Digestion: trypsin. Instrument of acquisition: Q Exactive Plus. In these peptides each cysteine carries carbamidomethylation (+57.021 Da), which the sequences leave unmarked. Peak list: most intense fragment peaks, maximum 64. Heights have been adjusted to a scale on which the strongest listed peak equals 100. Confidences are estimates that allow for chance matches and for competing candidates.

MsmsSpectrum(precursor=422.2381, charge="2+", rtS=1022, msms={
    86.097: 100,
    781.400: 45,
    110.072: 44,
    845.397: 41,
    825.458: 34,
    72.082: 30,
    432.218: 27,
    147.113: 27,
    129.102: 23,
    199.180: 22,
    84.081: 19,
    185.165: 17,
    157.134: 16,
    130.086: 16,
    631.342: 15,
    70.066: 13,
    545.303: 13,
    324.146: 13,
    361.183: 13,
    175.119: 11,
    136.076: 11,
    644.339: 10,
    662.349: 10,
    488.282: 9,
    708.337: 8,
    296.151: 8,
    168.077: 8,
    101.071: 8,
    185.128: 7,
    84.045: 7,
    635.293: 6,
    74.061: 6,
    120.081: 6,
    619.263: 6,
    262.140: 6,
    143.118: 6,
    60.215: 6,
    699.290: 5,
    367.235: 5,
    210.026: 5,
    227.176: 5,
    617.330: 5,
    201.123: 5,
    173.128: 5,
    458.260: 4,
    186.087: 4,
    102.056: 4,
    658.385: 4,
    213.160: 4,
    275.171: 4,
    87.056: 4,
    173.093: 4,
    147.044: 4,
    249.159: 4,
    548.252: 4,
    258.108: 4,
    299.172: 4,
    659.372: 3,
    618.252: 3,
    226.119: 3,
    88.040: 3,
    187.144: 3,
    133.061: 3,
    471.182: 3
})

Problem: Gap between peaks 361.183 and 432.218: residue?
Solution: Measured gap 71.035 versus residue mass 71.037: a match to alanine (A).

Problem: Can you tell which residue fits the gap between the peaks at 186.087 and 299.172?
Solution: Gap: 113.085 | Match: leucine or isoleucine (L/I) | Residue mass: 113.084

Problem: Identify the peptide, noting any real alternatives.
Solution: QGLIAGER
Certainty: 0.98

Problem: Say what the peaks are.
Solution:
84.045: imm(E-H2O)
86.097: imm(L/I)
101.071: a1
102.056: imm(E)
168.077: b2-H2O
175.119: y1
186.087: b2
258.108: int(AGE)
299.172: b3
361.183: y3
432.218: y4
545.303: y5
658.385: y6

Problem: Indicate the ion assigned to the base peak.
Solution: At m/z 86.097: imm(L/I), corresponding to the immonium ion of leucine or isoleucine.

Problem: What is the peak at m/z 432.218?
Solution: Peak m/z 432.218 -> y4: the last 4 residues (AGER), charge 1+.